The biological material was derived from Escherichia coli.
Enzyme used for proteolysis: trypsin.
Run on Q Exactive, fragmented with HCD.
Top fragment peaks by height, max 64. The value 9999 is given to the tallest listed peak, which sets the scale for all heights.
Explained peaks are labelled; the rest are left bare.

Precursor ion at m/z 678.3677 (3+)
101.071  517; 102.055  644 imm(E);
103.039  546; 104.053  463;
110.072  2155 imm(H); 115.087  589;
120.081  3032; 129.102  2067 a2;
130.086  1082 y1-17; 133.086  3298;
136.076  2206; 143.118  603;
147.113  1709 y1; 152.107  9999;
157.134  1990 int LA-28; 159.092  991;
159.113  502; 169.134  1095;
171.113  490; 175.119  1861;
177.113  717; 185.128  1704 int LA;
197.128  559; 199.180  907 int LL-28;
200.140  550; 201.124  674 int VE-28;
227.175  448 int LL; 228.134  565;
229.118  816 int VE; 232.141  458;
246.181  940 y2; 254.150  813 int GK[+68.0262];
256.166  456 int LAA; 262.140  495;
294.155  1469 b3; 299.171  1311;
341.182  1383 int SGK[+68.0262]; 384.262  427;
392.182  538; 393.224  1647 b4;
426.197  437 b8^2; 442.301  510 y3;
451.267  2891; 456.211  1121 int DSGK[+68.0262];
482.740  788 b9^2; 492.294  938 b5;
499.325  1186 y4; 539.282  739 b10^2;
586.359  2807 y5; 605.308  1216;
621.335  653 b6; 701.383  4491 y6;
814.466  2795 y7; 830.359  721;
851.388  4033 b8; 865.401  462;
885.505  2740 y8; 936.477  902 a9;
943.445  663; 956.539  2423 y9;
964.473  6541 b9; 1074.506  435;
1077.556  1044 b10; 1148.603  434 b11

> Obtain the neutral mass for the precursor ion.
Using (m/z − 1.00728) × 3, the mass is 2032.081 Da.

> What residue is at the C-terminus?
Lysine, i.e. K.

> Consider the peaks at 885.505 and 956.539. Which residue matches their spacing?
The residue mass of alanine (A) is 71.037, which matches the gap of 71.034.

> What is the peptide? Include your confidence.
GVHVVEDDLLAALDSGK[+68.0262]VK 99%

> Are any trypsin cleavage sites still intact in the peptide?
Zero missed sites.